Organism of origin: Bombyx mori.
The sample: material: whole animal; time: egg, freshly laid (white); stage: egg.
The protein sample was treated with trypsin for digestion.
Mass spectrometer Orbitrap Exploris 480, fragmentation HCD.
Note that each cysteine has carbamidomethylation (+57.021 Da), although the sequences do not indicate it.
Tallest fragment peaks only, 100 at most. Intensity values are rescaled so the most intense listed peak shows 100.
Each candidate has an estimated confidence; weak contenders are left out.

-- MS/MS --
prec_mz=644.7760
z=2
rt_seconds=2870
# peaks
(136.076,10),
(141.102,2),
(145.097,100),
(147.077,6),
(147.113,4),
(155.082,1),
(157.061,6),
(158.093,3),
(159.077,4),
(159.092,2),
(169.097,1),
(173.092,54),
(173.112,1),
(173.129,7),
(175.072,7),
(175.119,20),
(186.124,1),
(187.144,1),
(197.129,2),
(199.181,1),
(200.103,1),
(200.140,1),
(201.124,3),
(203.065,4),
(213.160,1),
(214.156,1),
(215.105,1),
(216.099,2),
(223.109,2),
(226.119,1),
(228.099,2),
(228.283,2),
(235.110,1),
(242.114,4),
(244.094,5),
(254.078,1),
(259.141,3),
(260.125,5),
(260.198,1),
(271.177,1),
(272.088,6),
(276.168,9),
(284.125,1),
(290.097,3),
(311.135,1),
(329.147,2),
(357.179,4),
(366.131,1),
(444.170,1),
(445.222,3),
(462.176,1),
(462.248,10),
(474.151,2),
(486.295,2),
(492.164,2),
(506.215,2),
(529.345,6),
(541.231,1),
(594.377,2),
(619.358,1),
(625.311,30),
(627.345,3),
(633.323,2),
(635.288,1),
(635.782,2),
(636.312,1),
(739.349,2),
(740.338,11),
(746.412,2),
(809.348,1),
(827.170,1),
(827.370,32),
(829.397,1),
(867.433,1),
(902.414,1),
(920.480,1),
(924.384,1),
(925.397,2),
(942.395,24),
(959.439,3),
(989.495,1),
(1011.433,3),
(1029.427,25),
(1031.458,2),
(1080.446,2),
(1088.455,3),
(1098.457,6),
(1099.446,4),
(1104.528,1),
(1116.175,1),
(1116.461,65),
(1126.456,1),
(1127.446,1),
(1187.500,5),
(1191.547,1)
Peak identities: y1 = 175.119, y2 = 276.168, y3 = 462.248, y4 = 625.311, y5 = 740.338, y6 = 827.370, y7 = 942.395, y8 = 1029.427, y9 = 1116.461, y10 = 1187.500, b2 = 173.092, b3 = 260.125, y1-NH3 = 158.093, y2-NH3 = 259.141, y3-NH3 = 445.222, y7-H2O = 924.384, y8-H2O^2 = 506.215, y9-H2O = 1098.457, b2-H2O = 155.082, b3-H2O = 242.114, b4-H2O = 329.147, b5-H2O = 444.170, a2 = 145.097, internal SS-CO = 147.077, internal SS-H2O = 157.061, internal AS = 159.077, internal SS = 175.072, internal SD = 203.065, internal SSD-H2O = 272.088, internal SSD = 290.097, internal SDY = 366.131, Y immonium = 136.076, W immonium = 159.092
Hits:
1) TASSDSDYWTR (0.99)
Modifications: none | Molecular formula: C54H77N15O22 | Theoretical neutral mass: 1287.5368 Da | Intensity explained: 80% | Bonds covered: 10 of 10 | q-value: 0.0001 | Order not shown by the fragments: none